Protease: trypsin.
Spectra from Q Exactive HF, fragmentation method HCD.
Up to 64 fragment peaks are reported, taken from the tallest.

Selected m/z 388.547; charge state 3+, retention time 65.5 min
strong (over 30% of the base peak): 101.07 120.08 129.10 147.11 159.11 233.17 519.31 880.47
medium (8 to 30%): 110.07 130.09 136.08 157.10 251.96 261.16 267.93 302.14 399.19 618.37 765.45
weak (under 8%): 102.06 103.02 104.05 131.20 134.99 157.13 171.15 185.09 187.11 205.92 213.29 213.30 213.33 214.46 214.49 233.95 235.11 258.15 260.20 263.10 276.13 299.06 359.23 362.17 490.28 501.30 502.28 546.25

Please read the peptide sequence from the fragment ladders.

The 3+ precursor ion, m/z 388.547, has neutral mass 1162.619 Da.

The y series is read from the C-terminus and starts from water plus a proton (19.018):
y1 147.11: +128.09 = K
y2 260.20: +113.09 = L/I
y4 519.31: +259.11 = tentatively C + R, or M + Q, order unknown
y5 618.37: +99.06 = V
y6 765.45: +147.08 = F
y7 880.47: +115.02 = D
Delta mass, final y ion to intact peptide (MH+): 283.16 = a gap, left open

b ladder as read from the N-terminus, with a proton (1.007) as the base:
b2 185.09: +184.08 = tentatively P + S, order unknown
b4 399.19: +214.10 = tentatively D + V, order unknown
b5 546.25: +147.06 = F

b 185.09 plus y 880.47 differs from the neutral mass plus two protons by 99.07 = V

Combined: <184.08>VDFV<259.11>LK. These steps give only the mass of each gap. Leu and Ile weigh the same, so both are written L.

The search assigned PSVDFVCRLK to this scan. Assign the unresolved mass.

PS weighs 184.085, for the gap of 184.08.
CR weighs 259.110, for the gap of 259.11.
The peptide's calculated mass is 1162.617 Da.

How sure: confident
Peak labels:
  120.08 Imm-F
  519.31 y4
  880.47 y7
  159.11 int SV-CO
  147.11 y1
  129.10 y1-H2O
  130.09 y1-NH3
  399.19 b4
  765.45 y6
  618.37 y5
  157.10 a2
  302.14 int SVD
  187.11 int SV
  490.28 y8++
  185.09 b2
  260.20 y2
  235.11 int DF-CO
  546.25 b5
  501.30 y4-H2O
  362.17 int VDF
  502.28 y4-NH3
  263.10 int DF